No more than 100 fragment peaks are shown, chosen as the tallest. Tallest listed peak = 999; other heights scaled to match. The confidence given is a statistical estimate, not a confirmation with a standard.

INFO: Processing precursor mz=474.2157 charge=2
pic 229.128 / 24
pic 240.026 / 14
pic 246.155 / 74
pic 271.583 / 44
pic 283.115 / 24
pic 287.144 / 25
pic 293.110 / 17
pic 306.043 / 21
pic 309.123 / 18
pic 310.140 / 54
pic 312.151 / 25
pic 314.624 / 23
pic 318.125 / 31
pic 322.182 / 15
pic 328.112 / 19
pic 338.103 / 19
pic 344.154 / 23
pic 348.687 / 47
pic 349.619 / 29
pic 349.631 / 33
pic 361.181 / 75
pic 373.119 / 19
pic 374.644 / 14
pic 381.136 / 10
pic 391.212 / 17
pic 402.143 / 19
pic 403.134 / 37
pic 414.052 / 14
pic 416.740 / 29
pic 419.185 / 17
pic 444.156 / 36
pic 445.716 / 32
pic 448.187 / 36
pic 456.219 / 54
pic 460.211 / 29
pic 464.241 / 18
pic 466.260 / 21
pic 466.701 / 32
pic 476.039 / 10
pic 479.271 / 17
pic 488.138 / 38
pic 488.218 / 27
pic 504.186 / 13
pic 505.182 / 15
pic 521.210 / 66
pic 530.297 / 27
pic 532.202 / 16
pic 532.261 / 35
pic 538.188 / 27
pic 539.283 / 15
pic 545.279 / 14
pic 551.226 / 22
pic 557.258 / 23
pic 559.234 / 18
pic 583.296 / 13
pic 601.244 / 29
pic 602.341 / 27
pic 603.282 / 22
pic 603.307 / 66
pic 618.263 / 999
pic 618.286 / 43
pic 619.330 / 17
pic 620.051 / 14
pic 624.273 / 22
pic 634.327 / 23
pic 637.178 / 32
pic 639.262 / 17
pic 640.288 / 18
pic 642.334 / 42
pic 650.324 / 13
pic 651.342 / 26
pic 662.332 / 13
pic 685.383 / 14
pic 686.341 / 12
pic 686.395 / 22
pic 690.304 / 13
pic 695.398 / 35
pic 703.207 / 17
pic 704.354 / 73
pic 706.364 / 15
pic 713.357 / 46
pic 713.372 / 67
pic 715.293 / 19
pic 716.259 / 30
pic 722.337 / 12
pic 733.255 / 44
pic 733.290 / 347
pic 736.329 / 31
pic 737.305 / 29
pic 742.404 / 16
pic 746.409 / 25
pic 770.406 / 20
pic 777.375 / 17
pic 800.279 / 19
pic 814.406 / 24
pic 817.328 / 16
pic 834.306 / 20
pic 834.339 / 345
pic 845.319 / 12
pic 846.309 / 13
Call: ITDPC(+57.02)DAR 99%
Mods: carbamidomethylation on C5; Elemental formula: C37H62N12O15S; Mass error: -1.0 ppm; Bond coverage: 6 of 7; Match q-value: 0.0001; From protein: TonB-dependent outer membrane receptor ChvT (chvT, A0A0H3CCA6); Location: 774-781; Species: Caulobacter vibrioides; Specificity: one end was not made by the enzyme; Stretches of unproven order: A7-R8
Fragment annotation: y2-17 (229.128), y2 (246.155), b3-18 (312.151), y3-17 (344.154), y3 (361.181), internal PC(+57.02)DA (444.156), y4-17 (504.186), y4 (521.210), y5 (618.263), y6-17 (716.259), y6 (733.290), y7 (834.339)

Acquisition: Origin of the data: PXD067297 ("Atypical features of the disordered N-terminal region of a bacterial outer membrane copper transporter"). The sample comes from Caulobacter vibrioides NA1000. Conditions of this sample: strain: NA1000; medium: PYE. Enzyme: trypsin. Measurements were performed with timsTOF Pro as the instrument.